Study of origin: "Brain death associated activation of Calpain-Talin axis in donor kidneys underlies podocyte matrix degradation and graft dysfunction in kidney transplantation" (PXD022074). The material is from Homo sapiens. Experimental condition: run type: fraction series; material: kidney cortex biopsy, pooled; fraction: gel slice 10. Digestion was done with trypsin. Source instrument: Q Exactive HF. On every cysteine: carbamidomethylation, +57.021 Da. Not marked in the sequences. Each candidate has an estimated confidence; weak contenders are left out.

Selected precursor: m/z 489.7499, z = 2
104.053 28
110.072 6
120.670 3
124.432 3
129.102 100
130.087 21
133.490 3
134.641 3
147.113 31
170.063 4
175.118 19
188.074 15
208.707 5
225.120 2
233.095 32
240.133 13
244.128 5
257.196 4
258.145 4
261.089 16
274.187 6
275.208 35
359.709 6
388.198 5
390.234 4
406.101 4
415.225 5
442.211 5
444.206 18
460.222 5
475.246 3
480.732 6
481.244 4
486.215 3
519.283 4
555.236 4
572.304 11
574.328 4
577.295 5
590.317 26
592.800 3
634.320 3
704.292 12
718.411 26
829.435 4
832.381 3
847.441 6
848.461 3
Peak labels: imm(M) 104.05; y1-H2O 129.10; y1-NH3 130.09; y1 147.11; a2 233.10; int(EK-H2O) 240.13; int(DK) 244.13; y2-H2O 257.20; int(EK) 258.15; b2 261.09; y2 275.21; y6^2 359.71; y3 390.23; y7-H2O^2 415.23; b4-H2O 442.21; int(KAED) 444.21; b4 460.22; y4 519.28; y5-H2O 572.30; y5 590.32; b6 704.29; y6 718.41; y7-H2O 829.44; b7 832.38; y7 847.44
Sequences that fit:
1. MEKAEDKK	confident
Monoisotopic mass: 977.4852 Da
Precursor mass error: +0.1 ppm
Intensity explained: 79%
Backbone bonds with an ion: 7 of 7
Protein match: Coiled-coil domain-containing protein 93 (CCDC93, Q567U6)
Protein positions: 217-224